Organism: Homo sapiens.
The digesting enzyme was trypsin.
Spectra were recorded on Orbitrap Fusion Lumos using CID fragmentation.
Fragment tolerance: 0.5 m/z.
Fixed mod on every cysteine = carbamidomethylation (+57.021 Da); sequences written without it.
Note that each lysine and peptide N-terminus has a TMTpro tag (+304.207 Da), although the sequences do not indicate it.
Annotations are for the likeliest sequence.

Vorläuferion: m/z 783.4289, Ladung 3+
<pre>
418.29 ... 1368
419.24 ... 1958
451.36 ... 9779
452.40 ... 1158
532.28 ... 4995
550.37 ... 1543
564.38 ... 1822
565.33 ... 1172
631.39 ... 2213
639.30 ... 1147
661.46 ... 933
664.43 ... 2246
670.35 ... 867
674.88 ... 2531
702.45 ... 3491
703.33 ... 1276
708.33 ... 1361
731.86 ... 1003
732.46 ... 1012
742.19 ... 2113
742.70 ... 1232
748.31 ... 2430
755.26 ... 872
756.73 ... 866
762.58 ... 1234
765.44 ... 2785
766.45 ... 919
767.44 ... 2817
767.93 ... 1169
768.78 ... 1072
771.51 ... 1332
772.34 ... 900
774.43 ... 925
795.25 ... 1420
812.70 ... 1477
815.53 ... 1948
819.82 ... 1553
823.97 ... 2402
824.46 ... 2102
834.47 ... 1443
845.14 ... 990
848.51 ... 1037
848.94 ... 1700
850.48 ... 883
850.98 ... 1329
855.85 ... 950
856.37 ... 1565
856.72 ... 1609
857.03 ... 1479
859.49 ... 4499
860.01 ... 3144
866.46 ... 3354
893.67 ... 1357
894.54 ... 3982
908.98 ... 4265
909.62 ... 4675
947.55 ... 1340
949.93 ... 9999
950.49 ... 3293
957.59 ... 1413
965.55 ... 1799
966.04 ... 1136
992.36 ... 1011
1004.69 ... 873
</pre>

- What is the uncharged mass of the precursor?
  Mass (neutral) 2347.265 Da, computed as (m/z − 1.00728) × 3.

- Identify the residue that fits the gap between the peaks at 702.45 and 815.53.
  The gap amounts to 113.08; the matching residue is leucine or isoleucine (L/I) at residue mass 113.08.

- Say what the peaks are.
  - 532.28: y4
- 859.49: b15 2+
- 908.98: b16 2+
- 702.45: y6
- 767.44: b13 2+
- 823.97: b14 2+
- 631.39: y5
- 419.24: y3
- 815.53: y7
- 965.55: b17 2+
- 834.47: b5
- 957.59: y9
- 418.29: b1
- 947.55: b6
- 703.33: y6 M+1
- 1004.69: b7

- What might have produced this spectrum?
  LPFTALGSGQDAALAVLEDR
P(correct): 0.99

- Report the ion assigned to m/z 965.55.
  The m/z 965.55 peak is b17 2+, meaning the first 17 residues (LPFTALGSGQDAALAVL), charge 2+.